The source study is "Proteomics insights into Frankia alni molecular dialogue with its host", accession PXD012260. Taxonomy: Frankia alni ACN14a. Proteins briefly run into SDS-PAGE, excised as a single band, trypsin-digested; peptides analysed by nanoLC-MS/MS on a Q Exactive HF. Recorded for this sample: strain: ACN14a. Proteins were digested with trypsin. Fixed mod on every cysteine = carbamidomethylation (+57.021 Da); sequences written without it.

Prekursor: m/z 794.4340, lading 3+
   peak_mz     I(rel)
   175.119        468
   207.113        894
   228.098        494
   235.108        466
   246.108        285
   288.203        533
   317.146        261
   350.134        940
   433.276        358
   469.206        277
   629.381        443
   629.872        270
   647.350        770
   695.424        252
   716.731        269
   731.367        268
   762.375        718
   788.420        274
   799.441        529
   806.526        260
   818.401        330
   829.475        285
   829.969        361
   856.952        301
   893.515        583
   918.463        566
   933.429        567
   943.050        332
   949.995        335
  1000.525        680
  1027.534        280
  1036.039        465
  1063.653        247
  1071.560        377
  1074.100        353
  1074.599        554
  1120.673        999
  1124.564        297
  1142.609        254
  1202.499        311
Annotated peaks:
- 207.113: a2
- 235.108: b2
- 350.134: b3
- 433.276: y4
- 829.475: y16^2
- 893.515: y17^2
- 918.463: b17^2
- 943.050: y18^2
- 1063.653: y10
- 1074.100: y20^2
- 1074.599: y20^2 13C
- 1120.673: y11
- 1124.564: b10
What it could be:
  AYDFVKETVAHGGTVLFIGTKK, very strong
Precursor error: +0.5 ppm; Bonds covered: 10 of 21; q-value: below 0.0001; Residues whose order the peaks leave open: A1-Y2, E7-A10, G13-F17, G19-K22